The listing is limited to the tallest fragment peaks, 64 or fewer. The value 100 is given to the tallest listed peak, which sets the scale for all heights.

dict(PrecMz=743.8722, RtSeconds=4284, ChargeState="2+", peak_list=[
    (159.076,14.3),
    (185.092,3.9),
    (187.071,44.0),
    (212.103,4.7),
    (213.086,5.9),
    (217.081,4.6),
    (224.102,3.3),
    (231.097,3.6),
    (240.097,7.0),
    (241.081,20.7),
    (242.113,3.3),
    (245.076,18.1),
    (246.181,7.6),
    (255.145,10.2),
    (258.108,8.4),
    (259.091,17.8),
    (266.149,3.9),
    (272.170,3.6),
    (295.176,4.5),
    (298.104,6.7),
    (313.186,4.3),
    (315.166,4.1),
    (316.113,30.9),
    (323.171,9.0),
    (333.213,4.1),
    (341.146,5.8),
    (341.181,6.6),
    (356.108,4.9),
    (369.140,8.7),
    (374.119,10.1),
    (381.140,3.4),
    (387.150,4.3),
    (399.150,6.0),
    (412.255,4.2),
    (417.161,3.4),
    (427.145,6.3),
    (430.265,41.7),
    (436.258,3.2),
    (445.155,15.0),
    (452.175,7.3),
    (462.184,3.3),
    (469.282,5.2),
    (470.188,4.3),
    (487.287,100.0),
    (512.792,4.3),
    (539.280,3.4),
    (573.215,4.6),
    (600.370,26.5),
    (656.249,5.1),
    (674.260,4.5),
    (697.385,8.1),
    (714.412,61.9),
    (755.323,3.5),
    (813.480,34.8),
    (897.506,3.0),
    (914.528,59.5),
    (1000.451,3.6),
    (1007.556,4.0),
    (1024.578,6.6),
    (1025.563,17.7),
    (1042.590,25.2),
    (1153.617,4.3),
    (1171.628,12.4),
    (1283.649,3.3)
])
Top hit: ADEEQTVNIGPSVK
Assignment confidence: confident
PTMs: none; Explained intensity: 88%; Cleavages seen: 11 of 13; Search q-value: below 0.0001; Protein's organism: Pseudomonas aeruginosa
Labelled peaks:
m/z 159.076: a2
m/z 185.092: internal PS
m/z 187.071: b2
m/z 217.081: internal DE-CO
m/z 224.102: internal GPS-H2O
m/z 231.097: internal EE-CO
m/z 240.097: internal EQ-H2O
m/z 241.081: internal EE-H2O
m/z 242.113: internal GPS
m/z 245.076: internal DE
m/z 246.181: y2
m/z 258.108: internal EQ
m/z 259.091: internal EE
m/z 298.104: b3-H2O
m/z 315.166: internal TVN
m/z 316.113: b3
m/z 333.213: y3
m/z 341.181: internal GPSV
m/z 356.108: internal DEE-H2O
m/z 369.140: internal EEQ-H2O
m/z 374.119: internal DEE
m/z 387.150: internal EEQ
m/z 412.255: y4-H2O
m/z 417.161: a4
m/z 427.145: b4-H2O
m/z 430.265: y4
m/z 445.155: b4
m/z 487.287: y5
m/z 512.792: y10-H2O(2+)
m/z 573.215: b5
m/z 600.370: y6
m/z 656.249: b6-H2O
m/z 674.260: b6
m/z 697.385: y7-NH3
m/z 714.412: y7
m/z 755.323: b7-H2O
m/z 813.480: y8
m/z 897.506: y9-NH3
m/z 914.528: y9
m/z 1000.451: b9
m/z 1024.578: y10-H2O
m/z 1025.563: y10-NH3
m/z 1042.590: y10
m/z 1153.617: y11-H2O
m/z 1171.628: y11
m/z 1283.649: y12-NH3

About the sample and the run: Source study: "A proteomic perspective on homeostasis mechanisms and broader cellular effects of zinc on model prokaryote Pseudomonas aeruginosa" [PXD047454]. Source species: Pseudomonas aeruginosa PAO1. Sample details: material: cells; medium: M9 minimal medium; time: 16 h (mid-log phase). Digestion protease: trypsin. These spectra were measured on Q Exactive.